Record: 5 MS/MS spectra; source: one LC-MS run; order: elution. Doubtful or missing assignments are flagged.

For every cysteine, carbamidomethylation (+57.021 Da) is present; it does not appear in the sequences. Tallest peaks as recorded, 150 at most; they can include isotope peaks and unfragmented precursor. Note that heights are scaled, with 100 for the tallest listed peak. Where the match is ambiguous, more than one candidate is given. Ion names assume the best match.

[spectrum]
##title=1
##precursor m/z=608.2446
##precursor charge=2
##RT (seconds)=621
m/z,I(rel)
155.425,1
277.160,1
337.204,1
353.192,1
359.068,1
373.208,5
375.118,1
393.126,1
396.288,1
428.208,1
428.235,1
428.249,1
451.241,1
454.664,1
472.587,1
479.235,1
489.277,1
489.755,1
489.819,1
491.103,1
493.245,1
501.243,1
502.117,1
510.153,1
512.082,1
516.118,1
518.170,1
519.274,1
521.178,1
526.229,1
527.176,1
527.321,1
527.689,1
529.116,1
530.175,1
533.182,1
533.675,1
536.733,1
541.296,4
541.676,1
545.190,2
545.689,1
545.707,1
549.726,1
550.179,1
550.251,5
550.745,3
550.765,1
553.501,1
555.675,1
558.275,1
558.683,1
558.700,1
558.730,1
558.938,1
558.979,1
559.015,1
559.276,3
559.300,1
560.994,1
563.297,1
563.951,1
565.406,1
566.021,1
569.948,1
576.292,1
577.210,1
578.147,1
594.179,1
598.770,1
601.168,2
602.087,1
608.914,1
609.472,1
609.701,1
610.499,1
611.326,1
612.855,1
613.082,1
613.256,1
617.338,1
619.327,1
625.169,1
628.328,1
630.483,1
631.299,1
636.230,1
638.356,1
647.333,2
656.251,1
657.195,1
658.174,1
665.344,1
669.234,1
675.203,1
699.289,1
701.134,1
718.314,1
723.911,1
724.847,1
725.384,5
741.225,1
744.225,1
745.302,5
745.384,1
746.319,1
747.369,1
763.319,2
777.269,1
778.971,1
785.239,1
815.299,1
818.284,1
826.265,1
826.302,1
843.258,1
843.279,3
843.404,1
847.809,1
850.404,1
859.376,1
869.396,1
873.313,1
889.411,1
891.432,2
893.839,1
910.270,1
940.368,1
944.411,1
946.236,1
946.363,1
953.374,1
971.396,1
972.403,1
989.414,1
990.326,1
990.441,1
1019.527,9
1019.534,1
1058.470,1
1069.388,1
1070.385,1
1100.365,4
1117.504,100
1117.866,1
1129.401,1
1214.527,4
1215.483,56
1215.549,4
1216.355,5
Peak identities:
y3	373.208
y5	541.296
y6	628.328
y7	725.384
b3	491.103
b7	843.279
b9	1069.388
b3-H3PO4	393.126
b5-H3PO4	577.210
b7-H3PO4	745.302
b9-H3PO4	971.396
parent	1215.483
b9 isotope	1070.385
Best hit: S[Phospho]RS[Phospho]PSPAPEK
Confidence: probable
Modifications: phosphorylation on S1 and phosphorylation on S3; Calculated monoisotopic mass: 1214.4734 Da; Intensity explained: 28%; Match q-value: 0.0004

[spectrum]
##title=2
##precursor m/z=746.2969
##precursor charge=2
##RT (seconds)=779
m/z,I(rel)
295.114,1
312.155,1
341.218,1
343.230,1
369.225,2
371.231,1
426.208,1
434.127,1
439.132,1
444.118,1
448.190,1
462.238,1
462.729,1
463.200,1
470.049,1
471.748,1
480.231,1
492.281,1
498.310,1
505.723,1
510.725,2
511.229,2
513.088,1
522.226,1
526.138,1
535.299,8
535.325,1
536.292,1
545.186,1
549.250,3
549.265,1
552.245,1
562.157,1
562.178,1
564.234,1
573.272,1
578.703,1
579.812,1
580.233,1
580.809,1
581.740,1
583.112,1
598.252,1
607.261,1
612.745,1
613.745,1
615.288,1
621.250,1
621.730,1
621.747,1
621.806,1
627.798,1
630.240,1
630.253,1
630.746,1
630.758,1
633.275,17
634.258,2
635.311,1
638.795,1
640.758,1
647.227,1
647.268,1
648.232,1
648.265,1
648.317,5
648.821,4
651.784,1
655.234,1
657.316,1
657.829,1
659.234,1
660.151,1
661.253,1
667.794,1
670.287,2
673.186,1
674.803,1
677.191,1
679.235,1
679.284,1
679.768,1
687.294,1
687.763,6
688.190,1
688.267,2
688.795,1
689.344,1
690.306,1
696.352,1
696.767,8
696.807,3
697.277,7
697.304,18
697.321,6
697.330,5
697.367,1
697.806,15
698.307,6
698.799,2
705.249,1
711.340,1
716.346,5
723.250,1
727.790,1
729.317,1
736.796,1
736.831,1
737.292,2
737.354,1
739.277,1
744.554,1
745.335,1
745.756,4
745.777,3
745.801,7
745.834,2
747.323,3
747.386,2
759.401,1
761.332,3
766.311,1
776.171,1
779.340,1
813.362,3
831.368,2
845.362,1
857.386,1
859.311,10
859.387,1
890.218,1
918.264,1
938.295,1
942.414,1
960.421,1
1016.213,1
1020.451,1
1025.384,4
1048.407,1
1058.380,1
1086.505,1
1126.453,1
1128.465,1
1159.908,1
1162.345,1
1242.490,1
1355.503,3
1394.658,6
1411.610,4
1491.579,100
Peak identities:
y3	369.225
y5	633.275
y7	845.362
b4	480.231
b5	647.227
b7	859.311
b9 2+	562.178
b11 2+	659.234
y5-H3PO4	535.299
b4-NH3	463.200
b5-H3PO4	549.250
b7-H3PO4	761.332
b9-H3PO4	1025.384
parent-H3PO4 2+	697.304
parent-H2O 2+	737.292
parent	1491.579
Best hit: ARHDS[Phospho]PDPS[Phospho]PPR
Confidence: probable
Modifications: phosphorylation on S5 and phosphorylation on S9; Calculated monoisotopic mass: 1490.5705 Da; Intensity explained: 44%; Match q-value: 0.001

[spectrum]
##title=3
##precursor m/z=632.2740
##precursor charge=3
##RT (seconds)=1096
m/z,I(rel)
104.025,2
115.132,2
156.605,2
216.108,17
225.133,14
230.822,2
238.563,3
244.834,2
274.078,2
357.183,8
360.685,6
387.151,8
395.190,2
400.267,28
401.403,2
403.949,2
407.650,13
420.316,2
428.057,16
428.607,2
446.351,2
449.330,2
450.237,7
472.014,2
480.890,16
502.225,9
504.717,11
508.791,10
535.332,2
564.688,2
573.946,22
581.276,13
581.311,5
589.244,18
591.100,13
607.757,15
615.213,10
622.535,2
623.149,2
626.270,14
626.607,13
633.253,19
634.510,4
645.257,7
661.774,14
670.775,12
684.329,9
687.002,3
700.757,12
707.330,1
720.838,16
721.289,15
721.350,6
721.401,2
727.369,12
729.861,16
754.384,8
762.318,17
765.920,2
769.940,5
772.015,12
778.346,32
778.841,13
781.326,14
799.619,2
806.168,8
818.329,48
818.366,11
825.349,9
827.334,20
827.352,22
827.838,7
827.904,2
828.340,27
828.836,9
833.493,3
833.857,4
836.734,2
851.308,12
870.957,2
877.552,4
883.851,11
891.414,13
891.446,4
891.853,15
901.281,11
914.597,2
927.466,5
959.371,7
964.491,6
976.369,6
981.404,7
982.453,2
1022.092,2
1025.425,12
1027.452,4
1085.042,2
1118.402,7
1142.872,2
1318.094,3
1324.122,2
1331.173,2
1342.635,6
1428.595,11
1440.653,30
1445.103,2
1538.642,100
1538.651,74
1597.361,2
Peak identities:
y3	400.267
y4	581.276
y6	825.349
y8	1025.425
y11 2+	670.775
y12 2+	721.289
y13	1538.642
y14 2+	827.334
b3	357.183
b6	684.329
y6-H3PO4	727.369
y8-H3PO4	927.466
y11-H2O 2+	661.774
y13-H3PO4	1440.653
y13-H3PO4 2+	720.838
y14-H3PO4 2+	778.346
y14-H2O 2+	818.329
b7-H2O	781.326
b9-H2O	981.404
parent-H2O 3+	626.270
internal DAEA	387.151
parent-H2O 3+ isotope	626.607
y14-H3PO4 2+ isotope	778.841
y14 2+ isotope	827.838
Best hit: IQDPTEDAEAEDT[Phospho]PRK
Confidence: confident
Modifications: phosphorylation on T13; Calculated monoisotopic mass: 1893.7993 Da; Intensity explained: 41%; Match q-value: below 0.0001

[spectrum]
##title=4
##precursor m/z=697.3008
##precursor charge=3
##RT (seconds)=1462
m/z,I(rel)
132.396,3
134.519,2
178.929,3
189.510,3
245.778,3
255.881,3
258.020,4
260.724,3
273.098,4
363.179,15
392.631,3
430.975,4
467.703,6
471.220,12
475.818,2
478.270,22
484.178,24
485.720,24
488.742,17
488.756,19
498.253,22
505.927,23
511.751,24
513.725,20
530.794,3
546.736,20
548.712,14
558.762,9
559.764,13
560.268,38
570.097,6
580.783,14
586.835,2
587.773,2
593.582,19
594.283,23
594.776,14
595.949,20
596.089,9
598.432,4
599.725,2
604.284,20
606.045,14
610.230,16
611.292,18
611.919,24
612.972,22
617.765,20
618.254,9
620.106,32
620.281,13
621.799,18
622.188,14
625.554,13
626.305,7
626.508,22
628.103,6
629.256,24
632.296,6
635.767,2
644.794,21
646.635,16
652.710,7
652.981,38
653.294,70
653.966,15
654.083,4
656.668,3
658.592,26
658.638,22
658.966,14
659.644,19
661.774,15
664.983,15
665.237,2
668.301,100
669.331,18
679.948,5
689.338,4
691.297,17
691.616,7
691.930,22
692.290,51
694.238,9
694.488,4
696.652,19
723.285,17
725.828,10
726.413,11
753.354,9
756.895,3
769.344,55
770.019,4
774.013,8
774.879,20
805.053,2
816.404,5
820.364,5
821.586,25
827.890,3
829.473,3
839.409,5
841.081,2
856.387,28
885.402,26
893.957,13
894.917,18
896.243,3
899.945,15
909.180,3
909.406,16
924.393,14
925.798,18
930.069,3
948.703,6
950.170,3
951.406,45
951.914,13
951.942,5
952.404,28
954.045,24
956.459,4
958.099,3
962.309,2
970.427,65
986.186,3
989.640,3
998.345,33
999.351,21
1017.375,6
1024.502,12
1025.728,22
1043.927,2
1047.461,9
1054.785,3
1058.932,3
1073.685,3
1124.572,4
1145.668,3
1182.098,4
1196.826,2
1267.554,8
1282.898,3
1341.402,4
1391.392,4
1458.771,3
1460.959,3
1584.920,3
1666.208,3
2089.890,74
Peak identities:
y5	611.292
y6	668.301
y7	769.344
y8	856.387
y9	970.427
y9 2+	485.720
y18 2+	951.406
b8	753.354
b12 2+	617.765
y12-H3PO4 2+	620.281
b10-H3PO4	909.406
b11-H3PO4 2+	511.751
parent-H2O 3+	691.297
parent-NH3 3+	691.616
parent	2089.890
y18 2+ isotope	951.914
Best hit: STPSHGSVS[Phospho]SLNSTGSLS[Phospho]PK
Confidence: possible
Other candidates: STPSHGSVSS[Phospho]LNSTGSLS[Phospho]PK, unlikely; STPSHGSVS[Phospho]SLNSTGS[Phospho]LSPK, unlikely
Same sequence; the site is what is uncertain.

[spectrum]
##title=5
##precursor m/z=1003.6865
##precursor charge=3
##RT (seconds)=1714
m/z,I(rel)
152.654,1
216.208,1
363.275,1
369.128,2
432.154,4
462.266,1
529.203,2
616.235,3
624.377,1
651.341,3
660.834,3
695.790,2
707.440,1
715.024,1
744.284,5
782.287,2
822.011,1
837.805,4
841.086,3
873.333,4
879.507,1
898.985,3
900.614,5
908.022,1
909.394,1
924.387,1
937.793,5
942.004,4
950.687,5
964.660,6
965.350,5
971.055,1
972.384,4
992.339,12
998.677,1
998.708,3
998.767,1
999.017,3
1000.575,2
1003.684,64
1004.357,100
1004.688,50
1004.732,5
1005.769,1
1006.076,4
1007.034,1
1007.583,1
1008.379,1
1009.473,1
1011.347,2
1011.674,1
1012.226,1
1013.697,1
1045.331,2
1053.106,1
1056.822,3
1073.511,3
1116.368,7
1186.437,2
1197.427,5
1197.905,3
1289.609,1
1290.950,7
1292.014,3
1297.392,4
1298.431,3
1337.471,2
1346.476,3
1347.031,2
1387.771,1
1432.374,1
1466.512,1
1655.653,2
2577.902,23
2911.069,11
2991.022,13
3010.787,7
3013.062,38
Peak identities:
y5	651.341
y11 2+	695.790
y18 2+	1197.427
y20	2577.902
y21 2+	1346.476
b4	432.154
b5	529.203
b6	616.235
y21-H2O 2+	1337.471
parent 3+	1003.684
Best hit: EGMNPSY[Phospho]DEY[Phospho]ADSDEDQHDAYLER
Confidence: likely
Other candidates: EGMNPSY[Phospho]DEYADS[Phospho]DEDQHDAYLER, unlikely; EGMNPSYDEY[Phospho]ADS[Phospho]DEDQHDAYLER, unlikely
Same sequence; the site is what is uncertain.

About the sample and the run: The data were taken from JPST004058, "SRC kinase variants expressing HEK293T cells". Taxonomy: Homo sapiens. Sample conditions: strain: HEK293T; material: cell lysate; extract: TiO2 phosphopeptide enrichment. Digestion protease: trypsin.